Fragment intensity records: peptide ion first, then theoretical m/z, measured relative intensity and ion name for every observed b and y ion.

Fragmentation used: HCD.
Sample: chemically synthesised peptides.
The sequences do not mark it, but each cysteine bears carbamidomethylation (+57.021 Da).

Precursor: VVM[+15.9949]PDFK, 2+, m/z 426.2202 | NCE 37
147.113 (36)(y1) 199.144 (32)(b2) 294.181 (100)(y2) 346.180 (3)(b3) 409.208 (17)(y3)
506.261 (57)(y4) 653.296 (13)(y5) 752.365 (2)(y6)

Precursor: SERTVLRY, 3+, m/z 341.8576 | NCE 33
182.081 (25)(y1) 187.095 (3)(b3++) 217.082 (6)(b2) 338.182 (26)(y2) 373.183 (23)(b3)
404.245 (24)(y6++) 451.266 (100)(y3) 468.767 (37)(y7++) 474.231 (19)(b4) 550.335 (18)(y4)
573.299 (4)(b5) 651.382 (15)(y5)

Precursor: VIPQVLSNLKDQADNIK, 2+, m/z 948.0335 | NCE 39
147.113 (100)(y1) 213.160 (45)(b2) 260.197 (50)(y2) 374.240 (70)(y3) 438.271 (95)(b4)
489.267 (55)(y4) 537.340 (10)(b5) 560.304 (50)(y5) 623.325 (20)(y11++) 679.867 (10)(y12++)
688.362 (70)(y6) 729.402 (15)(y13++) 803.389 (100)(y7) 841.957 (35)(y15++) 931.484 (90)(y8)
1044.568 (30)(y9) 1158.611 (35)(y10) 1245.643 (90)(y11) 1358.727 (65)(y12) 1457.796 (35)(y13)

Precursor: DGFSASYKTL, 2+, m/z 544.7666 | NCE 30
132.102 (15)(y1) 173.056 (13)(b2) 233.150 (26)(y2) 320.124 (37)(b3) 361.245 (33)(y3)
407.156 (11)(b4) 458.742 (5)(y8++) 524.308 (15)(y4) 611.340 (46)(y5) 682.377 (40)(y6)
769.409 (100)(y7) 916.477 (5)(y8) 957.431 (13)(b9)

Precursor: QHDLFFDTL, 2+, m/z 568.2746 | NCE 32
132.102 (80)(y1) 233.150 (85)(y2) 266.125 (23)(b2) 381.152 (35)(b3) 494.236 (49)(b4)
495.245 (18)(y4) 641.304 (100)(b5) 642.313 (22)(y5) 788.373 (31)(b6) 903.400 (29)(b7)
1004.447 (14)(b8)

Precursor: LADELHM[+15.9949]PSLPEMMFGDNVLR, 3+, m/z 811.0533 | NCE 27
175.119 (17)(y1) 185.128 (12)(b2) 288.203 (4)(y2) 300.155 (5)(b3) 410.719 (12)(y7++)
501.314 (16)(y4) 505.734 (12)(b9++) 542.282 (4)(b5) 562.276 (6)(b10++) 610.803 (6)(b11++)
616.341 (16)(y5) 654.807 (88)(y11++) 673.363 (94)(y6) 675.324 (26)(b12++) 679.341 (11)(b6)
740.844 (19)(b13++) 806.364 (7)(b14++) 820.431 (100)(y7) 826.376 (23)(b7) 945.439 (4)(y16++)
951.472 (48)(y8) 1010.461 (13)(b9) 1082.512 (30)(y9) 1123.545 (57)(b10) 1211.555 (12)(y10)
1308.608 (44)(y11) 1480.681 (6)(b13)

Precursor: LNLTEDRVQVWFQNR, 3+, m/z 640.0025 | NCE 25
175.119 (4)(y1) 228.134 (61)(b2) 289.162 (2)(y2) 341.218 (8)(b3) 375.688 (4)(y5++)
417.220 (4)(y3) 421.722 (1)(b7++) 442.266 (2)(b4) 471.256 (1)(b8++) 535.285 (8)(b9++)
564.289 (16)(y4) 584.820 (2)(b10++) 616.836 (6)(y9++) 674.349 (17)(y10++) 738.871 (45)(y11++)
750.368 (18)(y5) 789.395 (92)(y12++) 842.437 (2)(b7) 845.937 (100)(y13++) 849.437 (8)(y6)
902.958 (31)(y14++) 941.505 (2)(b8) 1069.564 (3)(b9) 1076.564 (1)(y8) 1168.632 (3)(b10)

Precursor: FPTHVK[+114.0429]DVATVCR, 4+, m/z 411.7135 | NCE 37
175.119 (36)(y1) 217.613 (3)(y3++) 245.128 (7)(b2) 335.150 (100)(y2) 353.189 (1)(y6++)
434.218 (71)(y3) 470.238 (3)(b7++) 483.235 (11)(b4) 535.266 (66)(y4) 581.306 (3)(y9++)
582.303 (8)(b5) 606.303 (15)(y5) 655.349 (5)(b11++) 705.371 (3)(y6) 820.398 (4)(y7)
939.468 (6)(b7)